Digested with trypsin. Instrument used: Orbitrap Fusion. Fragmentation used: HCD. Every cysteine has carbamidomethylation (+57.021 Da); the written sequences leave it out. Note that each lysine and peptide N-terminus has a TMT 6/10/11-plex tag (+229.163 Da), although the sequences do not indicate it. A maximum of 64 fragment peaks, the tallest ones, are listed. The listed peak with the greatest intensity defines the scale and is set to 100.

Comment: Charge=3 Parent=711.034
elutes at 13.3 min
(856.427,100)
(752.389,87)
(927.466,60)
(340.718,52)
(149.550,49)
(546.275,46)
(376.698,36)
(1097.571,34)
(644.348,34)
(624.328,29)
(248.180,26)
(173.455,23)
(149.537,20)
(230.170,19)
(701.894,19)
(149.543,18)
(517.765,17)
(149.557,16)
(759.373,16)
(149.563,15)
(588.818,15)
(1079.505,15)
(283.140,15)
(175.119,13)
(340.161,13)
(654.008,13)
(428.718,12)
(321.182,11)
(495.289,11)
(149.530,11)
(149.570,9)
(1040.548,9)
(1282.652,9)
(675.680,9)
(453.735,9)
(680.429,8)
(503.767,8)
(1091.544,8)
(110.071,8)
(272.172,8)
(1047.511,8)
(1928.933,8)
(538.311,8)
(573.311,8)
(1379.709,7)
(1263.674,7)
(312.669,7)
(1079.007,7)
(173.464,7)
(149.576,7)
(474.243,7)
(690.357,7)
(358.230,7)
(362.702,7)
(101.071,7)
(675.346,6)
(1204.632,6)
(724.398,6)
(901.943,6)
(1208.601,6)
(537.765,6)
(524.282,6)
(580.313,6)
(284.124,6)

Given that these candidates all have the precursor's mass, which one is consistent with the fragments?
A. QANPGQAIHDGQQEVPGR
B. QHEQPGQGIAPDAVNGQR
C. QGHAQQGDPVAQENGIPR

B, sequence QHEQPGQGIAPDAVNGQR.

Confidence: confident
Interpreted peaks: 856.43 is y(8), 752.39 is b(4), 927.47 is y(9), 546.28 is b(8)^2+, 376.70 is b(4)^2+, 1097.57 is y(11), 644.35 is y(6), 624.33 is b(3), 230.17 is whole tag, 517.77 is b(7)^2+, 759.37 is y(7), 283.14 is int. QPG, 175.12 is y(1), 340.16 is int. PGQG, 428.72 is y(8)^2+, 495.29 is b(2), 1040.55 is y(10), 1282.65 is y(13), 453.74 is b(6)^2+, 1091.54 is b(8), 110.07 is imm(H), 573.31 is y(5), 1379.71 is y(14), 312.67 is b(3)^2+, 474.24 is y(4), 690.36 is y(14)^2+, 358.23 is b(1), 101.07 is imm(Q), 1204.63 is b(9), 724.40 is a(4), 1208.60 is y(12)-17, 537.77 is b(8)-17^2+, 524.28 is int. PGQGIA, 284.12 is int. APD